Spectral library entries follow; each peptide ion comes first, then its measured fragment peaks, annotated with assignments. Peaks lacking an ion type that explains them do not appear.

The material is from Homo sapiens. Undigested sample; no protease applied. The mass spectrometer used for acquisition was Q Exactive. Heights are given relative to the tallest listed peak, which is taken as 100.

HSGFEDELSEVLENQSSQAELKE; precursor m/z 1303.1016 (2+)
110.071:3 <imm(H)>
225.098:4 <b2>
276.155:3 <y2>
389.242:3 <y3>
429.190:2 <b4>
558.236:1 <b5>
589.326:2 <y5>
673.261:4 <b6>
802.299:2 <b7>
804.419:2 <y7>
891.444:2 <y8>
915.390:3 <b8>
1002.425:1 <b9>
1131.459:5 <b10>
1133.551:4 <y10>
1230.523:3 <b11>
1262.595:3 <y11>
1343.604:5 <b12>
1375.668:3 <y12>
1472.654:3 <b13>
1474.737:1 <y13>
1586.703:1 <b14>
1690.799:2 <y15>
2605.195:100 <p>
Reliability: 99%